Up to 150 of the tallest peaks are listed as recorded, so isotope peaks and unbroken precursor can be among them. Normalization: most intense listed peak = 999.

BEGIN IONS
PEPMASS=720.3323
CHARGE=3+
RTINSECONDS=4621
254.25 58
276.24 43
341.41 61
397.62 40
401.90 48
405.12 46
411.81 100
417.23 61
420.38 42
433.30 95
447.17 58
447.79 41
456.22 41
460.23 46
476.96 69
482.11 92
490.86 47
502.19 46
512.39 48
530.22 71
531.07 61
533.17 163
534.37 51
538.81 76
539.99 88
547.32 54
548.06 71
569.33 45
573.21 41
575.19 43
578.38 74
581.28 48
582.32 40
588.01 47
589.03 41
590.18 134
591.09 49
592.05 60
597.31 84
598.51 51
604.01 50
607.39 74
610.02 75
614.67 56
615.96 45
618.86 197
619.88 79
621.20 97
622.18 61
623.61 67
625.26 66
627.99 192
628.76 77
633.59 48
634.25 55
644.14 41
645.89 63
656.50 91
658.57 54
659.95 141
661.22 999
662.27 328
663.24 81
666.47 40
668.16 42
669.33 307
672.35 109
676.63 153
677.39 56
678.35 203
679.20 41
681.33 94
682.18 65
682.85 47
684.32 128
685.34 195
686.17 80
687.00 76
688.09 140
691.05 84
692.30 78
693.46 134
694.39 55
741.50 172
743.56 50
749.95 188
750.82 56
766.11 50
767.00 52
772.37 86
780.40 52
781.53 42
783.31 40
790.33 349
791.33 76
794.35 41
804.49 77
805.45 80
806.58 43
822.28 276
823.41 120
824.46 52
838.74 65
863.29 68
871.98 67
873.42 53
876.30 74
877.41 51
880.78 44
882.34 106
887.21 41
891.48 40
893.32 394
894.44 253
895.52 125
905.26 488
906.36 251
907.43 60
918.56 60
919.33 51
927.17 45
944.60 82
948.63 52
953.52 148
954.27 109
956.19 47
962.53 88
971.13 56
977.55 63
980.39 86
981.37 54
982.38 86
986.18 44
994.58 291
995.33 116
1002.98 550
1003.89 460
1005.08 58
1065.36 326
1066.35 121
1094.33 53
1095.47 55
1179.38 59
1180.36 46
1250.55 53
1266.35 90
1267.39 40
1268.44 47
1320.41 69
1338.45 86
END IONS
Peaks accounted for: 417.23: y3; 661.22: y5; 790.33: y6; 905.26: y7; 1065.36: y8; 533.17: y8(2+); 1179.38: y9; 590.18: y9(2+); 1266.35: y10; 669.33: y11(2+); 822.28: b7; 411.81: b7(2+); 893.32: b8; 1094.33: b10; 627.99: b11(2+); 685.34: b12(2+); 749.95: b13(2+); 953.52: b16(2+); 1002.98: b17(2+); 876.30: b8-NH3; 618.86: b11-H2O(2+); 482.11: b9-NH3(2+) or b9-H2O(2+); 980.39: b9 or y16(2+); 662.27: y5+i; 791.33: y6+i; 823.41: b7+i; 877.41: b8-NH3+i; 894.44: b8+i; 906.36: y7+i; 1066.35: y8+i; 1180.36: y9+i; 1267.39: y10+i
Shortlist:
#1 QAHLC(+57.02)VLASNC(+57.02)DEPM(+15.99)YVK(+8.01) (high, 99%)
Formula: C84[13C]6H143N23[15N]2O30S3
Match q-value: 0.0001
Order not fixed by the main ion series: Q1-L7, P14-M15

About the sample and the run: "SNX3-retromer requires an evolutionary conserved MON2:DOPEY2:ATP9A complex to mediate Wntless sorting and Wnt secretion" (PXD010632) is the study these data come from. This one is from Homo sapiens. Sample details: strain: RPE-1; material: cell lysate; extract: GFP nanotrap immunoprecipitation; silac channels: GFP (light), GFP-SNX3 (medium), GFP-SNX12 (heavy). Proteolysis was carried out with trypsin. Instrument and fragmentation method: LTQ Orbitrap Velos, CID. Fragment masses are of low resolution, good to about 0.5 m/z.